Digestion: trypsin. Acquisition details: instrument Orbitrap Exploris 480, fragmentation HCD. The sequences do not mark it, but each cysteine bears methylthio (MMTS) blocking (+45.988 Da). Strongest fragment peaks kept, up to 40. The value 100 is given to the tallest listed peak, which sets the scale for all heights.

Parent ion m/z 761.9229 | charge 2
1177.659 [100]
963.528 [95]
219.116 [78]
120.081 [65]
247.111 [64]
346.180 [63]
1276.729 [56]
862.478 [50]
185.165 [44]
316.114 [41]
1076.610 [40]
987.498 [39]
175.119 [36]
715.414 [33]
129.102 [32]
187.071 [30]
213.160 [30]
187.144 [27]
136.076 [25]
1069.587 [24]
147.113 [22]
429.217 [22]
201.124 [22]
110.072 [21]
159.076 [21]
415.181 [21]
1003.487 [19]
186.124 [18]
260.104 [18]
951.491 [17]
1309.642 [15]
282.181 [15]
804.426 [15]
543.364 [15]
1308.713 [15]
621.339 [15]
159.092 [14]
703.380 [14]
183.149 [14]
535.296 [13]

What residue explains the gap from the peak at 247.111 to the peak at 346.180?
The step is 99.069; valine (V) has residue mass 99.068 and matches it.

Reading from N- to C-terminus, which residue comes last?
R, arginine.

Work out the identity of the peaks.
y1 +R 175.12 | y5 543.36 | y7 +GD 715.41 | y8 +F 862.48 | y9 +T 963.53 | y10 +L 1076.61 | y11 +T 1177.66 | y12 +V 1276.73 | b2 +M[Oxidation]V 247.11 | b3 +V 346.18 | b3-64 282.18 | b4-18 429.22 | a2 219.12 | int. VT 201.12 | imm F 120.08

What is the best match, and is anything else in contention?
M[Oxidation]VVTLTFGDVVAVR 99%

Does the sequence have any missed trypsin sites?
There are none.